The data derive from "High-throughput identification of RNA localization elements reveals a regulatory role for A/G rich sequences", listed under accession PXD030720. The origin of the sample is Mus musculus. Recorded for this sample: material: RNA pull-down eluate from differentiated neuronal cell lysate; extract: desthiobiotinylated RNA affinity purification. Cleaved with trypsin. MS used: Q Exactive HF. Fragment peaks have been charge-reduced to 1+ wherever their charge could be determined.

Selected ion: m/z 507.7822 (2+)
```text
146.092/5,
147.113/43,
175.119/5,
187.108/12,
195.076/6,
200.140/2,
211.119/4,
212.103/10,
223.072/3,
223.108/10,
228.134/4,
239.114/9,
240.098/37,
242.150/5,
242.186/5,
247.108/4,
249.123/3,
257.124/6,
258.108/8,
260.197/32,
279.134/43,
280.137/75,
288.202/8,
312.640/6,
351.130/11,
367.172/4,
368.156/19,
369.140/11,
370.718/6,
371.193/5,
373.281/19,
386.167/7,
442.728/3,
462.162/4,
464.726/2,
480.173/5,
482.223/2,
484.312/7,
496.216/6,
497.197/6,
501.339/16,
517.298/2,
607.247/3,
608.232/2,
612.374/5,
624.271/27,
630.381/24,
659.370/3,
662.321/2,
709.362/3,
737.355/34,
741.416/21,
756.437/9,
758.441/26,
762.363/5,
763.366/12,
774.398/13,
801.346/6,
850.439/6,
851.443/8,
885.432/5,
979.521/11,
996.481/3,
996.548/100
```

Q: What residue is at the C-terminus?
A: K, lysine.

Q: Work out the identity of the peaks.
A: y1 147.113 | y2 260.197 | y3 373.281 | y4 501.339 | y5 630.381 | y6 758.441 | b2 257.124 | y2-H2O 242.186 | y4-NH3 484.312 | y5-H2O 612.374 | y6-NH3 741.416 | y6-H2O++ 370.718 | b2-H2O 239.114 | b2-NH3 240.098 | b3-H2O 367.172 | b3-NH3 368.156 | b4-H2O 496.216 | b4-NH3 497.197 | b5-H2O 624.271 | b6-H2O 737.355 | b7-H2O 850.439 | QL internal 242.150 | QE internal 258.108 | EQL internal 371.193 | QQE internal 386.167

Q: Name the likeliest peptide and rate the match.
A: QQQEQLLK
Confidence in the match: 99%

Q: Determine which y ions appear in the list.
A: y1, y2, y3, y4, y5 and y6.

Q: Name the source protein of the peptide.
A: Protein PRRC2A (Prrc2a, Q7TSC1), residues 649 to 656.

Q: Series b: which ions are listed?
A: b2.